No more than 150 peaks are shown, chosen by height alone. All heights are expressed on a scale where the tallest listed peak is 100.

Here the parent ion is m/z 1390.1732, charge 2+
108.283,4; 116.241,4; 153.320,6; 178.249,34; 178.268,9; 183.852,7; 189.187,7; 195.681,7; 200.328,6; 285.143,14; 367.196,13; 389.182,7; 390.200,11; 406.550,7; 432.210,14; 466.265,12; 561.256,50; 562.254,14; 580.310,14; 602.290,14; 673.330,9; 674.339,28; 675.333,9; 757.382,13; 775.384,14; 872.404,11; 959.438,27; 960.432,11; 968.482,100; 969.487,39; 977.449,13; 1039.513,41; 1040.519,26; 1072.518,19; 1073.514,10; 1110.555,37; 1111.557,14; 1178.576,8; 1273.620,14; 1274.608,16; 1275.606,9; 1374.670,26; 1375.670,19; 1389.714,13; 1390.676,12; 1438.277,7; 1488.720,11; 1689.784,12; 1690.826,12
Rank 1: (ac)-LEFELTDSLSDITYAAPYQNVGYK 0.90
Formula: C127H187N27O43
Share of listed intensity explained: 76%
Measured neutral mass: 2778.332 Da
Identified fragments: y8 at 968.48, b4 at 561.26, y9 at 1039.51, y8 13C at 969.49, y10 at 1110.56, b5 at 674.34, b8-H2O at 959.44, y12 at 1374.67, y9 13C at 1040.52, y12 13C at 1375.67, b9-H2O at 1072.52, internal PYQNV at 602.29, b3 at 432.21, y10 13C at 1111.56, b2 at 285.14, y11 at 1273.62, b4 13C at 562.25, y5 at 580.31, b6 at 775.38, b8 at 977.45, b6-H2O at 757.38, y3 at 367.20, y15 at 1689.78, y4 at 466.27, internal FEL at 390.20, b7-H2O at 872.40, b13-H2O at 1488.72, b9-H2O 13C at 1073.51, internal PYQ at 389.18

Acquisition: Experimental condition: organism: Saccharomyces cerevisiae. Protease: trypsin. Peptide fragmentation: HCD.